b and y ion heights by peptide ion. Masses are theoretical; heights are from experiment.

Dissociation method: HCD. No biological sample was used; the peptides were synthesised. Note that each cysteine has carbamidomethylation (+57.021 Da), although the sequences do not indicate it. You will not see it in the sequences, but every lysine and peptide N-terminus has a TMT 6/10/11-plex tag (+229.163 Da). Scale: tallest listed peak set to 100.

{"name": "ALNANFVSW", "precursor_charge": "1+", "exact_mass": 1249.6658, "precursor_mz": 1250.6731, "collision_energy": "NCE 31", "m_z": [292.129, 301.207, 414.291, 528.334, 599.371, 713.414, 860.483, 959.551, 1046.583], "int": [2, 25, 26, 47, 36, 89, 100, 63, 25], "annotation": ["y2", "b1", "b2", "b3", "b4", "b5", "b6", "b7", "b8"]}

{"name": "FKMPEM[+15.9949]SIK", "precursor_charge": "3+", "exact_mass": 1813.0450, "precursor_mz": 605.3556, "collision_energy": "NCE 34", "m_z": [362.217, 367.752, 376.276, 377.239, 433.272, 475.265, 481.799, 489.360, 540.785, 546.320, 576.392, 619.838, 663.354, 719.414, 719.896, 723.427, 734.497, 852.470, 865.537, 949.523, 1080.563, 1091.632], "int": [1, 40, 63, 14, 100, 13, 7, 29, 2, 98, 40, 17, 12, 11, 12, 10, 8, 1, 8, 11, 1, 2], "annotation": ["y4++", "b2++", "y1", "b1", "b3++", "y6++", "b4++", "y2", "y7++", "b5++", "y3", "b6++", "b7++", "y8++", "b8++", "y4", "b2", "y5", "b3", "y6", "y7", "b5"]}

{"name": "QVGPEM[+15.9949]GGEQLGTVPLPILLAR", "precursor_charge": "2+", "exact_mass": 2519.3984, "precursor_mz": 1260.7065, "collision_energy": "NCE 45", "m_z": [175.119, 246.156, 358.229, 359.240, 457.297, 472.324, 514.319, 585.408, 611.371, 682.461, 740.414, 795.545, 887.449, 892.598, 944.471, 991.666, 1092.714, 1149.735, 1262.819, 1390.878, 1576.942, 1633.964], "int": [23, 4, 100, 22, 29, 6, 22, 1, 3, 13, 13, 1, 1, 17, 1, 6, 1, 7, 4, 3, 1, 3], "annotation": ["y1", "y2", "b1", "y3", "b2", "y4", "b3", "y5", "b4", "y6", "b5", "y7", "b6", "y8", "b7", "y9", "y10", "y11", "y12", "y13", "y15", "y16"]}

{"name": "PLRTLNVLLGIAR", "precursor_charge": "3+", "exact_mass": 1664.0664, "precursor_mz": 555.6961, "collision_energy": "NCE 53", "m_z": [175.119, 246.156, 298.708, 405.774, 416.262, 440.307, 462.795, 512.329, 529.346, 568.871, 642.430, 741.498, 855.541, 924.583, 1069.673], "int": [100, 11, 9, 6, 26, 32, 56, 28, 31, 9, 19, 10, 9, 15, 6], "annotation": ["y1", "y2", "b3++", "b5++", "y4", "b2", "b6++", "b7++", "y5", "b8++", "y6", "y7", "y8", "b6", "y10"]}

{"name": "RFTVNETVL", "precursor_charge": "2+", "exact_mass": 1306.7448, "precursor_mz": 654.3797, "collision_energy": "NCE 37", "m_z": [132.102, 231.170, 367.232, 386.271, 424.253, 488.774, 533.340, 539.298, 588.832, 634.387, 733.456, 847.499, 976.541, 1077.589, 1176.657], "int": [8, 16, 3, 6, 24, 98, 1, 100, 17, 3, 4, 7, 14, 12, 1], "annotation": ["y1", "y2", "b4++", "b1", "b5++", "b6++", "b2", "b7++", "b8++", "b3", "b4", "b5", "b6", "b7", "b8"]}

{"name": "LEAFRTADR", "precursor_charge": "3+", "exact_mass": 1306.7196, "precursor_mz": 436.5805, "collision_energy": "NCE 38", "m_z": [175.119, 290.146, 309.670, 343.254, 361.183, 383.204, 418.722, 423.755, 462.231, 472.297, 474.279, 483.244, 509.798, 543.334, 567.311, 690.402], "int": [100, 7, 5, 23, 20, 3, 35, 12, 47, 54, 4, 10, 5, 50, 44, 11], "annotation": ["y1", "y2", "y5++", "b1", "y3", "y6++", "y7++", "b5++", "y4", "b2", "b6++", "y8++", "b7++", "b3", "b8++", "b4"]}

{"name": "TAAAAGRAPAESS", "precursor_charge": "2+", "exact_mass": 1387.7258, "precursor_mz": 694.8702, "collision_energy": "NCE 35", "m_z": [106.050, 193.082, 322.124, 331.218, 402.255, 414.748, 450.267, 473.292, 490.214, 498.793, 534.312, 544.329, 561.251, 598.833, 615.366, 642.349, 672.388, 717.353, 774.374, 828.489, 845.411, 899.526, 916.448, 987.485, 1058.522], "int": [3, 8, 4, 60, 43, 67, 31, 41, 33, 3, 12, 36, 13, 100, 28, 41, 13, 4, 15, 7, 18, 2, 24, 33, 44], "annotation": ["y1", "y2", "y3", "b1", "b2", "b7++", "b8++", "b3", "y5", "b9++", "b10++", "b4", "y6", "b11++", "b5", "b12++", "b6", "y7", "y8", "b7", "y9", "b8", "y10", "y11", "y12"]}

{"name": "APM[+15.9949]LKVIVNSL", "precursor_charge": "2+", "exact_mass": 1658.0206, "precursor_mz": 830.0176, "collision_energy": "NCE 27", "m_z": [219.134, 301.207, 333.177, 432.245, 508.322, 557.857, 614.399, 644.398, 658.380, 663.933, 679.918, 720.954, 764.470, 1001.656, 1015.637, 1114.706, 1227.790, 1326.858, 1358.828, 1440.901], "int": [2, 86, 5, 2, 7, 26, 70, 1, 3, 100, 34, 66, 51, 3, 2, 4, 3, 2, 23, 2], "annotation": ["y2", "b1", "y3", "y4", "b5++", "b6++", "b7++", "y6", "b4", "b8++", "y10++", "b9++", "b10++", "y7", "b5", "b6", "b7", "b8", "y10", "b9"]}

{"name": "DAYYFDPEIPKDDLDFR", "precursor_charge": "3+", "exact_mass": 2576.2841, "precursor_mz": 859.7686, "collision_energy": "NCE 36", "m_z": [175.119, 322.187, 345.197, 416.234, 437.214, 550.298, 579.298, 617.835, 665.325, 674.377, 738.898, 742.361, 780.352, 787.425, 889.429, 956.990, 1000.004, 1004.456, 1014.504, 1128.559, 1137.610, 1202.094, 1230.552, 1234.663, 1343.636, 1347.747, 1573.842], "int": [10, 100, 15, 15, 2, 13, 24, 14, 11, 10, 1, 21, 2, 67, 9, 3, 1, 81, 5, 10, 2, 1, 8, 14, 3, 2, 3], "annotation": ["y1", "y2", "b1", "b2", "y3", "y4", "b3", "y8++", "y5", "y9++", "y10++", "b4", "y6", "y11++", "b5", "b12++", "y14++", "b6", "b13++", "b15++", "y7", "b16++", "b8", "y8", "b9", "y9", "y11"]}

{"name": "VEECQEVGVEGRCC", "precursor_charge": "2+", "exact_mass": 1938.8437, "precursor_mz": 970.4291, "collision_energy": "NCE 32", "m_z": [329.239, 339.079, 458.281, 552.202, 587.324, 681.244, 801.393, 837.334, 875.413, 881.409, 936.403, 1004.456, 1065.445, 1103.524, 1160.546, 1353.534, 1388.656, 1482.577, 1611.620], "int": [82, 42, 57, 100, 44, 23, 43, 47, 24, 48, 49, 74, 19, 49, 15, 24, 28, 19, 26], "annotation": ["b1", "y2", "b2", "y4", "b3", "y5", "b12++", "y7", "b5", "b13++", "y8", "b6", "y9", "b7", "b8", "y11", "b10", "y12", "y13"]}

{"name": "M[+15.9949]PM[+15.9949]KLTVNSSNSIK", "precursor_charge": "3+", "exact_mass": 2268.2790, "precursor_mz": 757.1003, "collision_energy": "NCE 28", "m_z": [376.276, 377.206, 489.360, 489.779, 546.322, 576.392, 596.845, 646.380, 690.435, 703.401, 746.917, 777.467, 825.004, 847.455, 864.499, 947.048, 978.552, 1077.610], "int": [100, 100, 25, 12, 25, 25, 38, 38, 38, 38, 25, 50, 12, 12, 38, 75, 50, 25], "annotation": ["y1", "b1", "y2", "b4++", "b5++", "y3", "b6++", "b7++", "y4", "b8++", "b9++", "y5", "y11++", "b11++", "y6", "y13++", "b4", "y8"]}

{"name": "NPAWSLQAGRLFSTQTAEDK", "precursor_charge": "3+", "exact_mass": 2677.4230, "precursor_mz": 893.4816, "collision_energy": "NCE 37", "m_z": [344.213, 376.276, 441.266, 491.303, 512.303, 620.345, 655.862, 691.382, 698.382, 785.414, 791.425, 792.430, 826.944, 829.454, 890.973, 898.498, 920.489, 947.515, 991.031, 1021.536, 1026.557, 1084.071, 1108.568, 1119.589, 1152.084, 1168.116], "int": [100, 85, 8, 17, 21, 10, 9, 13, 14, 11, 3, 13, 6, 7, 7, 7, 4, 5, 8, 6, 6, 9, 8, 4, 10, 25], "annotation": ["b1", "y1", "b2", "y2", "b3", "y3", "b10++", "y4", "b4", "b5", "y12++", "y5", "y13++", "b13++", "y14++", "b6", "y6", "y15++", "y16++", "y7", "b7", "y17++", "y8", "y18++", "b19++", "y19++"]}

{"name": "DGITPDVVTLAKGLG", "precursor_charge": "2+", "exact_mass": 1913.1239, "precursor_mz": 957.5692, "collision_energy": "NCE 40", "m_z": [345.197, 402.219, 515.303, 603.403, 616.350, 674.440, 713.403, 787.524, 828.430, 835.000, 863.511, 888.572, 920.053, 927.498, 987.640, 1026.567, 1086.708, 1127.615, 1201.735, 1240.699, 1298.788, 1311.736, 1399.836, 1569.941], "int": [58, 96, 100, 38, 73, 34, 3, 17, 71, 6, 5, 22, 2, 25, 9, 13, 9, 10, 2, 4, 12, 4, 3, 2], "annotation": ["b1", "b2", "b3", "y4", "b4", "y5", "b5", "y6", "b6", "b12++", "b13++", "y7", "b14++", "b7", "y8", "b8", "y9", "b9", "y10", "b10", "y11", "b11", "y12", "y14"]}

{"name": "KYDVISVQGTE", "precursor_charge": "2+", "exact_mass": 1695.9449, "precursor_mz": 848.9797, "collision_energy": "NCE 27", "m_z": [148.060, 249.108, 306.130, 434.188, 533.257, 539.339, 582.855, 587.428, 620.289, 632.389, 696.419, 724.929, 733.373, 750.491, 775.453, 832.441, 865.518, 964.587, 1077.671, 1164.703, 1263.771, 1391.830, 1448.851], "int": [7, 9, 3, 20, 3, 36, 61, 5, 3, 42, 100, 41, 2, 2, 39, 1, 16, 11, 18, 13, 14, 4, 2], "annotation": ["y1", "y2", "y3", "y4", "y5", "b5++", "b6++", "b1", "y6", "b7++", "b8++", "b9++", "y7", "b2", "b10++", "y8", "b3", "b4", "b5", "b6", "b7", "b8", "b9"]}